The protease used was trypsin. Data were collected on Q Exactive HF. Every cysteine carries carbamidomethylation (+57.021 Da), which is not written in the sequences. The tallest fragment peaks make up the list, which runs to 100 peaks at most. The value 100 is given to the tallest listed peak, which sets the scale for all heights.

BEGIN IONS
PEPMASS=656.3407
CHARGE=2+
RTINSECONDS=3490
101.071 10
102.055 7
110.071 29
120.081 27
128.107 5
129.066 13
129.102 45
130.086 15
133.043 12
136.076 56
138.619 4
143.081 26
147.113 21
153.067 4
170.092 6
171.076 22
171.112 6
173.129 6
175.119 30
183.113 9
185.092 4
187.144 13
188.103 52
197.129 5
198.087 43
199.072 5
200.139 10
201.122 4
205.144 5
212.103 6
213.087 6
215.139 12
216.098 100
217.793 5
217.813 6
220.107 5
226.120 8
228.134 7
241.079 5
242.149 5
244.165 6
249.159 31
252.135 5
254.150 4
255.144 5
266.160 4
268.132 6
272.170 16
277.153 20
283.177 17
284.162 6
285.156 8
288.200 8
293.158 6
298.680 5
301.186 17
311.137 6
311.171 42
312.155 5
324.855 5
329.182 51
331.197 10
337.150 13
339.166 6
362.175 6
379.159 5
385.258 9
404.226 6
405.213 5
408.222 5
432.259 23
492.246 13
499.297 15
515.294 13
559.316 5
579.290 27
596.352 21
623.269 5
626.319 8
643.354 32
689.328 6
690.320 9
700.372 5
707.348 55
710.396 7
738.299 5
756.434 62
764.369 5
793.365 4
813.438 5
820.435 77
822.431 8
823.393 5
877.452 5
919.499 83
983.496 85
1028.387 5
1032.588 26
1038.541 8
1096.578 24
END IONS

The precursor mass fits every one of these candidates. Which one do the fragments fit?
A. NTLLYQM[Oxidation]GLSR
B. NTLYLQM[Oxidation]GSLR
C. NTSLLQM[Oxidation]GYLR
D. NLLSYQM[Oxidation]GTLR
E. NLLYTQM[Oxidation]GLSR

B fits best.

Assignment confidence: 99%
Annotation: 101.071 [Q immonium], 136.076 [Y immonium], 173.129 [int SL-CO], 175.119 [y1], 183.113 [int SL-H2O], 187.144 [int TL-CO], 188.103 [a2], 197.129 [int TL-H2O], 198.087 [b2-H2O], 199.072 [b2-NH3], 201.122 [int SL], 215.139 [int TL], 216.098 [b2], 242.149 [int LQ], 249.159 [int LY-CO], 277.153 [int LY], 288.200 [y2], 301.186 [a3], 311.171 [b3-H2O], 312.155 [b3-NH3], 329.182 [b3], 405.213 [int YLQ], 432.259 [y4], 492.246 [b4], 515.294 [y5-CH4SO], 579.290 [y5], 643.354 [y6-CH4SO], 690.320 [y6-NH3], 707.348 [y6], 756.434 [y7-CH4SO], 820.435 [y7], 919.499 [y8-CH4SO], 983.496 [y8], 1032.588 [y9-CH4SO], 1096.578 [y9]